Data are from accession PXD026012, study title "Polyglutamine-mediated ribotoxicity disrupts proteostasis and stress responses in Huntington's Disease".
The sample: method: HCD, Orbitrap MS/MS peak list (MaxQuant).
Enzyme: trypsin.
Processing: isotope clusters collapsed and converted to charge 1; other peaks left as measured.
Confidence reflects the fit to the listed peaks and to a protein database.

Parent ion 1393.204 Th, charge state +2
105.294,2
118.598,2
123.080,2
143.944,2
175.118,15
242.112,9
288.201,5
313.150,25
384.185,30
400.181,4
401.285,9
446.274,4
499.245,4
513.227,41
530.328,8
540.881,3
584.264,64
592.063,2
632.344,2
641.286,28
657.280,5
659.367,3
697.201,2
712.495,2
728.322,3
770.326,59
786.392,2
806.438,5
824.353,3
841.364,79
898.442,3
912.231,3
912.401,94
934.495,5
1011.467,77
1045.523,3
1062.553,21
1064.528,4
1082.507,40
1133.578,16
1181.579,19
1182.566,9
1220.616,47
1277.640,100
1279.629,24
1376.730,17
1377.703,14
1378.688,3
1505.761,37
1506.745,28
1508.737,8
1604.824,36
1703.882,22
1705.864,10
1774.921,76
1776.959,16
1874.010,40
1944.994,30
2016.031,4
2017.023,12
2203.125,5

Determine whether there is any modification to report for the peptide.
Yes, the peptide carries acetylation on the N-terminus.

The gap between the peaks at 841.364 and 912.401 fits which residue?
The difference is 71.037, which corresponds to alanine (A), residue mass 71.037.

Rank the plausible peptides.
[Acetyl]-AAGAAEAGEAAVAVVEVGSAQQFEELLR
Estimated probability: 99%
Could also be: none

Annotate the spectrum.
175.118 (y1), 242.112 (b3), 288.201 (y2), 313.150 (b4), 384.185 (b5), 401.285 (y3), 513.227 (b6), 530.328 (y4), 584.264 (b7), 641.286 (b8), 659.367 (y5), 770.326 (b9), 806.438 (y6), 841.364 (b10), 912.401 (b11), 934.495 (y7), 1011.467 (b12), 1045.523 (y8-17), 1062.553 (y8), 1082.507 (b13), 1133.578 (y9), 1181.579 (b14), 1220.616 (y10), 1277.640 (y11), 1505.761 (y13), 1508.737 (b17), 1604.824 (y14), 1703.882 (y15), 1774.921 (y16), 1874.010 (y17)

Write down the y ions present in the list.
y1, y2, y3, y4, y5, y6, y7, y8, y9, y10, y11, y13, y14, y15, y16 and y17.

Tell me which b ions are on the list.
b3, b4, b5, b6, b7, b8, b9, b10, b11, b12, b13, b14 and b17.